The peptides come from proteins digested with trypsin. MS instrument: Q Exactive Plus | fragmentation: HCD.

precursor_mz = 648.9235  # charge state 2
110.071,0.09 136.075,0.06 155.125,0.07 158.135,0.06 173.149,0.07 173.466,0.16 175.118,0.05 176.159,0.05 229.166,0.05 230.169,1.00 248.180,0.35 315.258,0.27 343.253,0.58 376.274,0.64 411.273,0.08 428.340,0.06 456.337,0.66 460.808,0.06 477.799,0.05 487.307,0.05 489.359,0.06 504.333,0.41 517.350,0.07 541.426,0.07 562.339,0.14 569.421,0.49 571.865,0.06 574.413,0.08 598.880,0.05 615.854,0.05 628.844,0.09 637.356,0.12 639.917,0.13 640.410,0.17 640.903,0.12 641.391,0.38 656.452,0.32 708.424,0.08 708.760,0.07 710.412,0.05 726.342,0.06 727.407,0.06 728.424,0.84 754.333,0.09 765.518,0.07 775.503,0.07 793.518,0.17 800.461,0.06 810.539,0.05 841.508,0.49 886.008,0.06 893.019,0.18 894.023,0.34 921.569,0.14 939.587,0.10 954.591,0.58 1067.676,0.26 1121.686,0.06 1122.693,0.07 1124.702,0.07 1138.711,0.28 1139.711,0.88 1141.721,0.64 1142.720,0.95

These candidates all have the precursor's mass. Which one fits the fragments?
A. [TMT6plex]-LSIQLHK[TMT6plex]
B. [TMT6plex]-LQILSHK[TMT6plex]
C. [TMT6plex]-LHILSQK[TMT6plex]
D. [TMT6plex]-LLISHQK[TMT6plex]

D; [TMT6plex]-LLISHQK[TMT6plex]. Counting the matched b and y ions gives 5 for A, 5 for B, 7 for C and 13 for D.

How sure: almost certain, 99%
What each peak is:
immonium H	110.07
whole tag	230.17
a1	315.26
b1	343.25
y1	376.27
a2	428.34
b2	456.34
y6^2+	477.80
y2-NH3	487.31
y2	504.33
a3	541.43
b3	569.42
p-H2O^2+	639.92
p-NH3^2+	640.41
y3	641.39
b4	656.45
y4-H2O	710.41
y4	728.42
a5	765.52
b5-H2O	775.50
b5	793.52
y5	841.51
b6	921.57
y6	954.59